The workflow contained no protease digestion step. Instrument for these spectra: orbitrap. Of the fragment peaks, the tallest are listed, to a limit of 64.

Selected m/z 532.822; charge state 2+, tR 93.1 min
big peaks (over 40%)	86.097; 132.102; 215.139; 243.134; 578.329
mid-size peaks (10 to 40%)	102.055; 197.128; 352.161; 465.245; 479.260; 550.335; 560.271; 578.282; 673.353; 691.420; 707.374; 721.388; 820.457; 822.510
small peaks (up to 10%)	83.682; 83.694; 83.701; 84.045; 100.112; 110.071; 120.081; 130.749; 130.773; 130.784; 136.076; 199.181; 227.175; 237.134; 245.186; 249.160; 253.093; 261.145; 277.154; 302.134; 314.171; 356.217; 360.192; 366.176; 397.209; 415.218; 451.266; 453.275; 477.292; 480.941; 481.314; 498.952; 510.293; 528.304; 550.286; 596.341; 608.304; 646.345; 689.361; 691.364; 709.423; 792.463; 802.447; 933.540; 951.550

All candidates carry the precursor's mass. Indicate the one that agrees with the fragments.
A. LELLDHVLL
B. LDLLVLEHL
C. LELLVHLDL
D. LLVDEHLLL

The answer is A. The b and y ion matches total 12 for A, 3 for B, 8 for C and 7 for D.

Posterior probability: 99%
Explained peaks: y1 132.10, y2 245.19, y4 481.31, y5 596.34, y6 709.42, y7 822.51, y8 951.55, b2 243.13, b3 356.22, b6 721.39, b7 820.46, b8 933.54, y2-H2O 227.18, y5-H2O 578.33, y6-H2O 691.42, b7-H2O 802.45, a2 215.14, a7 792.46, internal HV 237.13, internal DH 253.09, internal DHV 352.16, internal LDH 366.18, internal LDHV 465.25, internal LLDH 479.26, immonium E-H2O 84.05, immonium L/I 86.10, immonium E 102.06, immonium H 110.07